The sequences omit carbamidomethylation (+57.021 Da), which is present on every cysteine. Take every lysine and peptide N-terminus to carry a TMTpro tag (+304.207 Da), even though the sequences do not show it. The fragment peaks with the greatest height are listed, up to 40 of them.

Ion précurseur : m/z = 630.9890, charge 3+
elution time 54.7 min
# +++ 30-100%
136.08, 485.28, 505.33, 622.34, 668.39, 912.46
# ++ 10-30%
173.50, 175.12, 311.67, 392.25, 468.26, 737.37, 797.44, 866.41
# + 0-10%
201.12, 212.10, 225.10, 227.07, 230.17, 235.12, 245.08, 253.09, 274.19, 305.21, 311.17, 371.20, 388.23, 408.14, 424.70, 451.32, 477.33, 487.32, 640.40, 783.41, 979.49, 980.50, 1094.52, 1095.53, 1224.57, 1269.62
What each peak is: y1 +R 175.12, y2 +V 274.19, y3 +N 388.23, y4 +P 485.28, y5 +H 622.34, y5^2 311.67, y6 +D 737.37, y7 +E 866.41, y8 +L 979.49, y9 +D 1094.52, b1 +S 392.25, b2 +L 505.33, b3 +Y 668.39, b4 +E 797.44, b5 +D 912.46, b8 +LED 1269.62, y3-NH3 371.20, y4-NH3 468.26, y7-H2O^2 424.70, b2-H2O 487.32, a2 477.33, a3 640.40, int. PN 212.10, int. DH-CO 225.10, int. ED-H2O 227.07, int. HP 235.12, int. ED 245.08, int. DH 253.09, int. PNV 311.17, int. YED 408.14, imm(Y) 136.08, tag ion 305.21, y8+i 980.50, y9+i 1095.53
First choice: SLYEDLEDHPNVR
Assignment confidence: 0.99
Modified residues: only the fixed ones; Monoisotopic mass: 1889.9444 Da; Precursor mass error: +0.4 ppm; Bond coverage: 12 of 12; From protein: von Hippel-Lindau disease tumor suppressor (Vhl, Q64259); Position in protein: 149-161; Precursor neutral mass: 1889.945 Da

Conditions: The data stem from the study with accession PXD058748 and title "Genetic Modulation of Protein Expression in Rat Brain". Taxon: Rattus norvegicus. Enzyme used for proteolysis: trypsin. Instrument: Orbitrap Fusion (fragmentation by HCD).